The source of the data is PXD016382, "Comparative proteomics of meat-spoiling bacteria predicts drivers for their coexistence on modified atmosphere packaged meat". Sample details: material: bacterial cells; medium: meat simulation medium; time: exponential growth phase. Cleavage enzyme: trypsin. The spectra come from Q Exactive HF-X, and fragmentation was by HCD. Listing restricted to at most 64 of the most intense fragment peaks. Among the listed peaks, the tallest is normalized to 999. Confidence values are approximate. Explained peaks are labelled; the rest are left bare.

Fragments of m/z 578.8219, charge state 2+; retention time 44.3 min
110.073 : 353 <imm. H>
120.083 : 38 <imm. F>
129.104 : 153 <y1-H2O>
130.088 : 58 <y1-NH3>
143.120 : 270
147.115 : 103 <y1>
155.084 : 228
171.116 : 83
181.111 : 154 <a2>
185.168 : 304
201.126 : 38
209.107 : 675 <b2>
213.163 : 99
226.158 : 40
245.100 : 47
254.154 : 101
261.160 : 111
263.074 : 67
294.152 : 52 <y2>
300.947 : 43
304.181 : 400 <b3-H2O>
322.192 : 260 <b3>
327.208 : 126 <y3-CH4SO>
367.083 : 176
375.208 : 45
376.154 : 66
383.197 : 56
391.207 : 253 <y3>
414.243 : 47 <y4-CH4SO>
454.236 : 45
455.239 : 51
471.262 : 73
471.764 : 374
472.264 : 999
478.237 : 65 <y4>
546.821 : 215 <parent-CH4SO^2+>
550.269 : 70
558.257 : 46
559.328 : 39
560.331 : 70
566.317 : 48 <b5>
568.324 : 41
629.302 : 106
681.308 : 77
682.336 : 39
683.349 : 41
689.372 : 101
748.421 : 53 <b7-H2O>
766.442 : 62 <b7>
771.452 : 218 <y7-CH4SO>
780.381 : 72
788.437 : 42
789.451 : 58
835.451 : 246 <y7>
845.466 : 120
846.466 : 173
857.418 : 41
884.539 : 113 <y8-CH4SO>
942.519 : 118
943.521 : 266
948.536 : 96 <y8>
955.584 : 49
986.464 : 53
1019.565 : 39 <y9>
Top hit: HALPFLSPM(+15.99)K, 0.99
Mods: oxidation on M9; Elemental formula: C54H85N13O13S; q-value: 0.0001; Protein match: L-lactate dehydrogenase (ldh, A0A2X0QQL6); Precursor neutral mass: 1155.629 Da; Order not shown by the fragments: P4-F5